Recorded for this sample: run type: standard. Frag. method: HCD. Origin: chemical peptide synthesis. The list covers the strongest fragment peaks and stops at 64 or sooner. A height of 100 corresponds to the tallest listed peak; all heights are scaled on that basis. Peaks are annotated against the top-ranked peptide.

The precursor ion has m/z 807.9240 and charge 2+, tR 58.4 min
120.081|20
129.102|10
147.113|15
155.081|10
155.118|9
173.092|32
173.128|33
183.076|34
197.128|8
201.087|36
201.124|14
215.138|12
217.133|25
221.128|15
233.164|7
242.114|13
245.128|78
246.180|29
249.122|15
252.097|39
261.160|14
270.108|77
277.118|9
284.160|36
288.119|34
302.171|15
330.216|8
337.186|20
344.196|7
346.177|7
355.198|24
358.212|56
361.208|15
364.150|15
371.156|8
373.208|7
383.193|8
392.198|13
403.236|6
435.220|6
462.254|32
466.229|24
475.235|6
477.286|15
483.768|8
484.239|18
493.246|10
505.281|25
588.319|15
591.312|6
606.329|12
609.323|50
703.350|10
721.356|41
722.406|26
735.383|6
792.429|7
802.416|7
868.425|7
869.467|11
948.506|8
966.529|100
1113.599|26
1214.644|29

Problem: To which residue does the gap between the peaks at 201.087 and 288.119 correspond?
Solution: gap=87.032; residue=serine (S); residue mass=87.032

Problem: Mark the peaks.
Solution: 147.113 (y1); 246.180 (y2); 361.208 (y3); 462.254 (y4); 609.323 (y5); 722.406 (y6); 869.467 (y7); 966.529 (y8); 483.768 (y8 2+); 1113.599 (y9); 1214.644 (y10); 201.087 (b2); 288.119 (b3); 129.102 (y1-H2O); 591.312 (y5-H2O); 948.506 (y8-H2O); 183.076 (b2-H2O); 270.108 (b3-H2O); 383.193 (b4-H2O); 484.239 (b5-H2O); 173.092 (a2); 173.128 (int. SI-CO); 197.128 (int. IT-H2O); 201.124 (int. SI); 215.138 (int. IT); 217.133 (int. FP-CO); 221.128 (int. TF-CO); 233.164 (int. FI-CO); 245.128 (int. FP); 249.122 (int. TF); 261.160 (int. FI); 284.160 (int. SIT-H2O); 302.171 (int. SIT); 346.177 (int. TFP); 358.212 (int. PFI); 364.150 (int. FTD); 373.208 (int. ASIT); 392.198 (int. FPF); 493.246 (int. TFPF); 505.281 (int. FPFI); 606.329 (int. PFIFT); 721.356 (int. PFIFTD); 120.081 (imm(F))

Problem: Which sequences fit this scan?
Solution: EASITFPFIFTDVK (confidence 99%)

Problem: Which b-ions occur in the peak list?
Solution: b2 and b3.

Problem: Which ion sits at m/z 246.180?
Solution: m/z 246.180 is assigned as y2, that is, the last 2 residues (VK), charge 1+.

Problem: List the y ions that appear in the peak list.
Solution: y1, y2, y3, y4, y5, y6, y7, y8, y9 and y10.

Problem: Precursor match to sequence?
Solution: Against the calculated m/z of 807.9243, the error is -0.4 ppm.